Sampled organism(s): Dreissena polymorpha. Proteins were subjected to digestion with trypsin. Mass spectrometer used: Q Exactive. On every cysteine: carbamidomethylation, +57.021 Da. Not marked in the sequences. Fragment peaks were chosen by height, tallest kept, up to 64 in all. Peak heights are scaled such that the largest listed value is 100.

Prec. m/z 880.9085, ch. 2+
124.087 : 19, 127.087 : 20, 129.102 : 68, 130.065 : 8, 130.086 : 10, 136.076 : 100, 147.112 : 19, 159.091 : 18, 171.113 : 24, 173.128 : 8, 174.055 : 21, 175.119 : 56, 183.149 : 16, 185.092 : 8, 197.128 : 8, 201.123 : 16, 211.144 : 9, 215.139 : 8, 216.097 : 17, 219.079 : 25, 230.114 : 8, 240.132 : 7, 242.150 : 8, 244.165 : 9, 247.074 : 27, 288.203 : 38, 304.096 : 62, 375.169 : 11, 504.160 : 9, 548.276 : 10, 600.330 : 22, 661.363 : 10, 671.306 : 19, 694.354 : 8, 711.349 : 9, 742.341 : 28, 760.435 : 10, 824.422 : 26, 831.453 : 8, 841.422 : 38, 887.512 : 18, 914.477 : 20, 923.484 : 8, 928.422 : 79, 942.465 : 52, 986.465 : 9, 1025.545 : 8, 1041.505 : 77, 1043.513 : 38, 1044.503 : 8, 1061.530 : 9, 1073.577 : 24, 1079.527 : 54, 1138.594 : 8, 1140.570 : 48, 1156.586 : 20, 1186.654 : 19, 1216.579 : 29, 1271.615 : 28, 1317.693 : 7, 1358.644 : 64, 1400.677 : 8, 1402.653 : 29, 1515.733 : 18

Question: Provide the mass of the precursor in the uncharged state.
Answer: The value is 1759.802 Da, the product of (m/z − 1.00728) and 2.

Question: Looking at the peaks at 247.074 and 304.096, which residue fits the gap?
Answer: Measured gap 57.022 versus residue mass 57.021: a match to glycine (G).

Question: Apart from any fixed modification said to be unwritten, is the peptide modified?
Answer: No, there is none to report.

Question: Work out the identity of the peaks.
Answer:
- 175.119: y1
- 671.306: y5
- 742.341: y6
- 928.422: y7
- 1041.505: y8
- 1140.570: y9
- 1271.615: y10
- 1358.644: y11
- 247.074: b2
- 304.096: b3
- 219.079: a2
- 375.169: int(MGVS)
- 159.091: immonium W

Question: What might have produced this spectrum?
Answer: DMGVSMVIWANHNMR - very high